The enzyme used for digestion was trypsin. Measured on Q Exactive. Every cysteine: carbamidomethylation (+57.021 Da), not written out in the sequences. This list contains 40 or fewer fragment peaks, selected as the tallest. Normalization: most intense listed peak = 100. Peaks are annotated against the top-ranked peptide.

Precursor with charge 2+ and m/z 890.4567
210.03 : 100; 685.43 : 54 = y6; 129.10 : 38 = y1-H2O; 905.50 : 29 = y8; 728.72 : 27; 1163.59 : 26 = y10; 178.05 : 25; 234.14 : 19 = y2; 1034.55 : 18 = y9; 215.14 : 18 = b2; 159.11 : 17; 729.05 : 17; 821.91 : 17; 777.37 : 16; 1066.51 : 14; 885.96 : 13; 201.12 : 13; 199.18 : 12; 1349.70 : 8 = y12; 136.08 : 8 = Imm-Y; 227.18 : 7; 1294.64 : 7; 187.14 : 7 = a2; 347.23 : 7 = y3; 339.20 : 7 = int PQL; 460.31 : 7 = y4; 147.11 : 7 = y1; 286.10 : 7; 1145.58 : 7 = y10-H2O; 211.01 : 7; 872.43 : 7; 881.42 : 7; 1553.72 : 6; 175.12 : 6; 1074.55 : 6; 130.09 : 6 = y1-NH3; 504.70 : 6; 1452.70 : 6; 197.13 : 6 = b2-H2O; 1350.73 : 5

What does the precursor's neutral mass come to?
Subtract 1.00728 from the m/z and multiply the result by 2: 1778.899 Da.

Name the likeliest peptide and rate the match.
LTTDSVEEGYPQLISK
Posterior probability: 99%

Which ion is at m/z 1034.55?
m/z 1034.55 is labelled y9, which refers to the last 9 residues (EGYPQLISK), charge 1+.

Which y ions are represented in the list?
y1, y2, y3, y4, y6, y8, y9, y10 and y12.

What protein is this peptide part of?
FI01410p (Mmp1-RC, B5X0I8), residues 356 to 371; it is shared, with other genes numbering 2.